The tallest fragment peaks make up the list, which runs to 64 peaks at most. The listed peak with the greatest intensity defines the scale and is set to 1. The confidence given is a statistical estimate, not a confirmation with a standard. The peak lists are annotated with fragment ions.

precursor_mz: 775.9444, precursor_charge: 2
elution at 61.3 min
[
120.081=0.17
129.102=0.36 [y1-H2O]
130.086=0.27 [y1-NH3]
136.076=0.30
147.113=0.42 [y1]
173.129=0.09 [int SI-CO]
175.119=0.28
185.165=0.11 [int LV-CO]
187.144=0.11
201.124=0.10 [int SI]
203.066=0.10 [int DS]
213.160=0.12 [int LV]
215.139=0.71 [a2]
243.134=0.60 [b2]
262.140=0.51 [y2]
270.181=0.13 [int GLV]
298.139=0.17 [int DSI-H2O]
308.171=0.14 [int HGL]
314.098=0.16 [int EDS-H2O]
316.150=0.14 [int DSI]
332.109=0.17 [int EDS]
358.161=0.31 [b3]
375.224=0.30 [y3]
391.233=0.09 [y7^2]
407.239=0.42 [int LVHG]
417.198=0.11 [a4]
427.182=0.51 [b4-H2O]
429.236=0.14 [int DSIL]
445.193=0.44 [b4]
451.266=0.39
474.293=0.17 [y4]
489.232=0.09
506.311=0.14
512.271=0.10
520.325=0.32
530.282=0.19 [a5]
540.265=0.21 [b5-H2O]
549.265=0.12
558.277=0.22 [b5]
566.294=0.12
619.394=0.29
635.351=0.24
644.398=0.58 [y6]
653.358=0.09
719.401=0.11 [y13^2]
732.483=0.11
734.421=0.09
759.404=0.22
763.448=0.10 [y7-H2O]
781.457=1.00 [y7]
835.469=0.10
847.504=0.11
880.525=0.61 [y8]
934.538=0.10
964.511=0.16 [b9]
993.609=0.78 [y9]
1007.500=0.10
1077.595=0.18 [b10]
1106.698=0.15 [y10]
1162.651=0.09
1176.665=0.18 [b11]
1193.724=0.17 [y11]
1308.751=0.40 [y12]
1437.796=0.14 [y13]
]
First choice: IEDSILVHGLVLDK
Confidence: high
Mods: none | Monoisotopic mass: 1549.8716 Da | Error: +1.7 ppm | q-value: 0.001 | Residues whose order the peaks leave open: none

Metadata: The sample: organism: Metallosphaera javensis; material: whole cells; treatment: none (host monoculture). Proteins were digested with trypsin. Instrument used: Orbitrap Exploris 480. Fragmentation used: HCD.